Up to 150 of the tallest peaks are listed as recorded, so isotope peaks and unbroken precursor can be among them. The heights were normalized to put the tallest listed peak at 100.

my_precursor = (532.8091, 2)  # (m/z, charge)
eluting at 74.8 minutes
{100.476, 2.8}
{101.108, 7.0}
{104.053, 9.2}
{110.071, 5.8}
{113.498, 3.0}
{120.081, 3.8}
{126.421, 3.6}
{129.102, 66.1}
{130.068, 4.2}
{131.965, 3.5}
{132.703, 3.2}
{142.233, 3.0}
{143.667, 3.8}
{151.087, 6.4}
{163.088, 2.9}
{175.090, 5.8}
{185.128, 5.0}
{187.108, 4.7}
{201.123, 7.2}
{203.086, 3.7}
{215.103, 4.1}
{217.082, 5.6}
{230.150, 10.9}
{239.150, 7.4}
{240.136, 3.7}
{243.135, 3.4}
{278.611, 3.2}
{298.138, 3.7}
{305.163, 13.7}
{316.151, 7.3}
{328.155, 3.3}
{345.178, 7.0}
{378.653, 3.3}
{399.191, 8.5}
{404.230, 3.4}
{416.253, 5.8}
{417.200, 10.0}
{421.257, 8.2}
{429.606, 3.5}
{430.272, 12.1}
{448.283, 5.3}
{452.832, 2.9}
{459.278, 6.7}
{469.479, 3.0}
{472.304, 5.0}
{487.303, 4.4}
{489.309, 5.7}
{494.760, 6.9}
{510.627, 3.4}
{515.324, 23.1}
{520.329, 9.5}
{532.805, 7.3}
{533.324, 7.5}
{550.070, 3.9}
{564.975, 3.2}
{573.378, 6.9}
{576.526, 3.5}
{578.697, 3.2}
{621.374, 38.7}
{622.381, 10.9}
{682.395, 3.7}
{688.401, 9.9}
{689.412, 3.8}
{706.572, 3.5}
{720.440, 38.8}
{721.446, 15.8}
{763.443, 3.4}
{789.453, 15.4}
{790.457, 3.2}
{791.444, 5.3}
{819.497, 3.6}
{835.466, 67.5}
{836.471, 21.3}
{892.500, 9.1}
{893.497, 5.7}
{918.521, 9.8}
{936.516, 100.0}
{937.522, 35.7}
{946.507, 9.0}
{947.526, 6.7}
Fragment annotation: 421.257 [y3]; 520.329 [y4]; 621.374 [y5]; 720.440 [y6]; 835.466 [y7]; 936.516 [y8]; 230.150 [b2]; 345.178 [b3]; 305.163 [y2-NH3]; 404.230 [y3-NH3]; 328.155 [b3-NH3]; 101.108 [a1]; 187.108 [int. DV-CO]; 201.123 [int. VT]; 215.103 [int. DV]; 217.082 [int. TD]; 298.138 [int. TDV-H2O]; 316.151 [int. TDV]; 417.200 [int. TDVT]; 120.081 [immonium F]; 622.381 [y5 isotope]; 721.446 [y6 isotope]; 836.471 [y7 isotope]; 937.522 [y8 isotope]
Proposed peptide: KTDVTVVRF
Confidence: 99%
Next best: nothing close
Molecular formula: C48H81N13O14
Monoisotopic mass: 1063.6026 Da
Precursor error: +1.0 ppm
Matched intensity: 54%
Bond coverage: 6 of 8
Source protein: Mitogen-activated protein kinase kinase kinase 5 (MAP3K5, Q99683)
Position in protein: 551-559
Taxon: Homo sapiens
Neutral mass: 1063.604 Da
Order taken from the database: V7-F9

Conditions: Source species: Homo sapiens. Recorded for this sample: material: peripheral blood mononuclear cells; clinical group: acute myeloid leukemia; extract: HLA-bound peptides (immunoprecipitation). The analysis was done without digesting the sample with a protease. Fragmentation technique: HCD.